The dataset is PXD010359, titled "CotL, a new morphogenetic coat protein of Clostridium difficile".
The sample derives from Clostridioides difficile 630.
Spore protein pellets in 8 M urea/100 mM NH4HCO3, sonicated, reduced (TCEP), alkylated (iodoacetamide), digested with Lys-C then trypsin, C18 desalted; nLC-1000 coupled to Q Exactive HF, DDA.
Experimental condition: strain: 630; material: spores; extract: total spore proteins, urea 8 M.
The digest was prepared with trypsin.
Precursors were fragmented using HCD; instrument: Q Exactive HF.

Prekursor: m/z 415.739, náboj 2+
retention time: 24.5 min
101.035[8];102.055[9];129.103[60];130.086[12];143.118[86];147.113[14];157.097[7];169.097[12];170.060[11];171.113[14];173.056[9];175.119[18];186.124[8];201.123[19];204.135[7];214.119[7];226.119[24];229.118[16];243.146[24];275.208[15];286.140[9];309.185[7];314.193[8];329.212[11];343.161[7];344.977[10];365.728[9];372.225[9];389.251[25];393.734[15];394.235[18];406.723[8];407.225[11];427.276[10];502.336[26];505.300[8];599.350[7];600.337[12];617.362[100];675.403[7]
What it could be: {"[+43.0058]-GIDINKK": 0.50, "[+43.0058]-GIDLNKK": 0.15, "[+43.0058]-GLDINKK": 0.15, "other": 0.20}
Precursor neutral mass: 829.463 Da
Marked peaks (first sequence):
101.04	b1
129.10	y1-H2O
130.09	y1-NH3
147.11	y1
186.12	a2
214.12	b2
275.21	y2
309.19	y5^2
343.16	int. DIN
365.73	y6^2
372.23	y3-NH3
389.25	y3
407.23	parent-NH3^2
502.34	y4
599.35	y5-H2O
600.34	y5-NH3
617.36	y5